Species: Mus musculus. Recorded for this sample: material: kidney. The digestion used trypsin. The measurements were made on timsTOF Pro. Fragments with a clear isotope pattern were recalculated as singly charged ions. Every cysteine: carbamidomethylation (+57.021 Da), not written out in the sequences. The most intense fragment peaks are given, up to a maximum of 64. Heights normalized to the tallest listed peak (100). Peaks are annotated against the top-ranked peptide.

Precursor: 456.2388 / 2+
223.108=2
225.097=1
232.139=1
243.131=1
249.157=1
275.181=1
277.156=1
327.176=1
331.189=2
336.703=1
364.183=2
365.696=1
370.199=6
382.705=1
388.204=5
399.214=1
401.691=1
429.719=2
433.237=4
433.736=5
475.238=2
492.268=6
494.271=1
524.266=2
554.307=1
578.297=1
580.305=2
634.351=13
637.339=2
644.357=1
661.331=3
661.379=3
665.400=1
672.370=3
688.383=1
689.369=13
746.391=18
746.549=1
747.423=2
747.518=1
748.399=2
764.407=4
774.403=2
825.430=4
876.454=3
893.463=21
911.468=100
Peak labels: y2 +GF (223.108), y4 +SK(hib) (524.266), y5 +H (661.331), y6 +L (774.403), b3 +HLH (388.204), b4 +S (475.238), b5 +K(hib) (689.369), b6 +G (746.391), b3-H2O (370.199), p (911.468)
ID: HLHSK(hib)GF (0.90)
Modified residues: hydroxyisobutyrylation on K5
Chemical formula: C42H62N12O11
Error: -3.3 ppm
Cleavages seen: 6 of 6
Species: Mus musculus
Specificity: one end was not made by the enzyme